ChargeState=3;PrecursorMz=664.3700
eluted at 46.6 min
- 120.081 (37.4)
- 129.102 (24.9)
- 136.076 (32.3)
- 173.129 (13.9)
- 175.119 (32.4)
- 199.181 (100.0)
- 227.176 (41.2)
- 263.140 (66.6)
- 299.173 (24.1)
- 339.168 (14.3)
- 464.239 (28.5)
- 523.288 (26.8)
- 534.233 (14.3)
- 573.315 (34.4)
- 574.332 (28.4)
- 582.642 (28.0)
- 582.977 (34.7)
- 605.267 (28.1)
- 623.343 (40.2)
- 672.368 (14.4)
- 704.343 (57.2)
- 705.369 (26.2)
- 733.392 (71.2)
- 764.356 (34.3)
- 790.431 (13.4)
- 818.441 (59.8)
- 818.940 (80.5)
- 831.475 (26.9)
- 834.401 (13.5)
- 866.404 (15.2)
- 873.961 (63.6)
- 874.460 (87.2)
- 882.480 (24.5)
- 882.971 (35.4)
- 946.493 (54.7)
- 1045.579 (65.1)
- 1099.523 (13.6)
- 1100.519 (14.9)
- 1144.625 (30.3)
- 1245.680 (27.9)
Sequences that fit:
1) LLQ[Deamidated]GLGYTVVDEKNLTAR (80%)
2) LLQGLGYTVVDEKNLTAR via the M+1 peak (20%)
Either deamidation, or the instrument picked a heavier isotope.
Protein: Caspase-5 (CASP5, P51878)
Location: 222-239
Species: Homo sapiens
Ion assignments for the leading candidate: 136.076 = immonium Y, 175.119 = y1, 199.181 = a2, 227.176 = b2, 523.288 = y9^2+, 574.332 = y5, 623.343 = y11^2+, 733.392 = y13^2+, 818.441 = y15^2+, 818.940 = y15^2+ iso1, 831.475 = y7, 873.961 = y16-18^2+, 874.460 = y16-17^2+, 882.971 = y16^2+, 946.493 = y8, 1045.579 = b10, 1144.625 = y10, 1245.680 = y11

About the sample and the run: The analysed material came from Homo sapiens. enzyme=trypsin. Precursors were fragmented using HCD.